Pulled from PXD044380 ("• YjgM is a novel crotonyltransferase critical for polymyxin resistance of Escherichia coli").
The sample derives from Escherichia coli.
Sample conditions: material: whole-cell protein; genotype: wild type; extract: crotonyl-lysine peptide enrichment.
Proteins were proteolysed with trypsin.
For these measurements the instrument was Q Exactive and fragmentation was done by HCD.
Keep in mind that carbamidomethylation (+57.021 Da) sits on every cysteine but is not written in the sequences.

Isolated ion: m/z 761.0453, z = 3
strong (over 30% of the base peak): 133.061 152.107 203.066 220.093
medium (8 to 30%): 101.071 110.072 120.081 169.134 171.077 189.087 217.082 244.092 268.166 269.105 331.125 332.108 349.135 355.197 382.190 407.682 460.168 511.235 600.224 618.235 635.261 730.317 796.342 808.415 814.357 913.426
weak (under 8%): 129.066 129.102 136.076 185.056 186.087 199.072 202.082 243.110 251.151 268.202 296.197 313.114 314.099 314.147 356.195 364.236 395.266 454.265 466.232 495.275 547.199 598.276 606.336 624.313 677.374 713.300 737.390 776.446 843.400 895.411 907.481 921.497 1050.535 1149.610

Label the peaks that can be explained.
[(133.06, "y1 +N"), (220.09, "y2 +S"), (349.14, "y3 +E"), (730.32, "y6 +HML"), (843.40, "y7 +I"), (217.08, "b2 +TD"), (332.11, "b3 +D"), (460.17, "b4 +Q"), (547.20, "b5 +S"), (618.24, "b6 +A"), (814.36, "b7 +K[Crotonyl]"), (407.68, "b7 2+"), (913.43, "b8 +V"), (202.08, "y2-H2O"), (203.07, "y2-NH3"), (331.13, "y3-H2O"), (199.07, "b2-H2O"), (314.10, "b3-H2O"), (600.22, "b6-H2O"), (796.34, "b7-H2O"), (895.41, "b8-H2O"), (189.09, "a2"), (186.09, "internal AN"), (243.11, "internal NQ"), (244.09, "internal DQ"), (251.15, "internal IH"), (268.17, "internal AK[Crotonyl]"), (268.20, "internal K[Crotonyl]V-CO"), (269.11, "internal HM"), (296.20, "internal K[Crotonyl]V"), (314.15, "internal ANQ"), (355.20, "internal SAK[Crotonyl]"), (356.20, "internal NQI"), (364.24, "internal IIH"), (382.19, "internal IHM"), (395.27, "internal K[Crotonyl]VV"), (454.27, "internal SAK[Crotonyl]V"), (495.28, "internal IIHM"), (511.24, "internal HMLE"), (101.07, "Imm-Q"), (110.07, "Imm-H")]

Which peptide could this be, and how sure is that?
1) TDDQSAK[Crotonyl]VVANQIIHMLESN: confident

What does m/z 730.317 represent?
Peak at m/z 730.317, assigned y6: the last 6 residues (HMLESN), charge 1+.

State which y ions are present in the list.
y1, y2, y3, y6 and y7.